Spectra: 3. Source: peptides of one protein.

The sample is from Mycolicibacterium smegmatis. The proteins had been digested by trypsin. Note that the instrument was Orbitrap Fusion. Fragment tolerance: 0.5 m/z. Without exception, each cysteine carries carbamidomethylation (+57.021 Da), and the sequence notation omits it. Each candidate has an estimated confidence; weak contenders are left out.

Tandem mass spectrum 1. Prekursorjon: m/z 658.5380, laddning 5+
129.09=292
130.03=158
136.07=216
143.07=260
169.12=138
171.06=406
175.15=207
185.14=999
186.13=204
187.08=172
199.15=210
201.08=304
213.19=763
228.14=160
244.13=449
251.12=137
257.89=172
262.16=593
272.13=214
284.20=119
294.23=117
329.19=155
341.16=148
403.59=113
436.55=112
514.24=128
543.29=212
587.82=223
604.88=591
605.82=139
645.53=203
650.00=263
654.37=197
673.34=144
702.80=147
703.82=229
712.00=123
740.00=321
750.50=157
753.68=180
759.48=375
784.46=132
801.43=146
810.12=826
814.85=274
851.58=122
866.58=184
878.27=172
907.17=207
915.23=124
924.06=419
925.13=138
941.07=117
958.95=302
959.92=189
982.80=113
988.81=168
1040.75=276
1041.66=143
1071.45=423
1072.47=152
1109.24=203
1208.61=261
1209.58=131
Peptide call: VLLGSTSTSLLHYASGPVVVVHGDDQAAHDSR [0.99]
Assigned peaks: immonium Y 136.07; y1 175.15; a2 185.14; b2 213.19; y2-H2O 244.13; y4^2 257.89; y2 262.16; y4 514.24; y11^2 604.88; y12^2 654.37; y13^2 703.82; y21^3 740.00; b8 759.48; y7 784.46; y16^2 851.58; y19^2 958.95; y29^3 988.81; y20^2 1040.75; y10 1071.45; y10 13C 1072.47; y21^2 1109.24; y11 1208.61; y11 13C 1209.58

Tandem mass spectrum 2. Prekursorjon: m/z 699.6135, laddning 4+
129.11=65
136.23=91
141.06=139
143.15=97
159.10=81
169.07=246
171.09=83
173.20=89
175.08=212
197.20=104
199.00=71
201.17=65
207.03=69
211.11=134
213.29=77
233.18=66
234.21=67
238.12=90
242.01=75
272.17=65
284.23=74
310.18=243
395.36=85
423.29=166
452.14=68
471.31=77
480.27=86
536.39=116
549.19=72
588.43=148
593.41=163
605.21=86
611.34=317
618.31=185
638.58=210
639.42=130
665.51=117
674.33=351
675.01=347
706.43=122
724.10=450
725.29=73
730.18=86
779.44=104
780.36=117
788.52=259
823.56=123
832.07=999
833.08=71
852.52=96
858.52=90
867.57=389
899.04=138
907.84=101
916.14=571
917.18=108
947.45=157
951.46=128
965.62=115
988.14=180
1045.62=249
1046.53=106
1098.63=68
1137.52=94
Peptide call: LPVLLGIDGSPASEVATSHAFDEASRR [0.98]
Assigned peaks: y1 175.08; b2 211.11; b3 310.18; b4 423.29; y4-H2O 471.31; b5 536.39; y10^2 588.43; b6 593.41; b13^2 or y17^3 611.34; y5 618.31; y12^2 674.33; b7 706.43; y13^2 724.10; y14-H2O^2 779.44; y14^2 788.52; y15^2 832.07; y16-H2O^2 858.52; y16^2 867.57; y17^2 916.14; b10-H2O 947.45; y8 951.46; b10 965.62; y19^2 988.14; y20^2 1045.62

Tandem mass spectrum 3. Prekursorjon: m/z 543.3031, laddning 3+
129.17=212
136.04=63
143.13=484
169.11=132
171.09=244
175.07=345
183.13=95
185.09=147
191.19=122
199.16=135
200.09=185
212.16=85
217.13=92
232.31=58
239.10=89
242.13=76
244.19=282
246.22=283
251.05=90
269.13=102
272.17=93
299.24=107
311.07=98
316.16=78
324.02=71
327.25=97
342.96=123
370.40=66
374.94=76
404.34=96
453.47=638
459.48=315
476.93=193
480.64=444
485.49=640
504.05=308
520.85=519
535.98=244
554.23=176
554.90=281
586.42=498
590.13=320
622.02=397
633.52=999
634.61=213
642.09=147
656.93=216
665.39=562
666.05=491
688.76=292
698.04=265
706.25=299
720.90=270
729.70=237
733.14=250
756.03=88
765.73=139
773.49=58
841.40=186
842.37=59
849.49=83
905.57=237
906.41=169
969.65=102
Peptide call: VAQSATTPVM[+15.9949]VVRPR [0.99]
Assigned peaks: a2 143.13; b2 171.09; y1 175.07; y2 272.17; b3 299.24; y8^3 324.02; y8^2 485.49; y9^2 535.98; y10^2 586.42; y11^2 622.02; y12^2 665.39; y13^2 729.70; y6 773.49; y8 969.65

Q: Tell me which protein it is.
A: Universal stress protein MSMEG_3950/MSMEI_3859 (MSMEG_3950, A0QZA1).

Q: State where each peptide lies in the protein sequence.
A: VLLGSTSTSLLHYASGPVVVVHGDDQAAHDSR (127-158), LPVLLGIDGSPASEVATSHAFDEASRR (159-185), VAQSATTPVMVVRPR (280-294).

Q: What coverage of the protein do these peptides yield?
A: The covered part amounts to 74 of 294 residues (25%).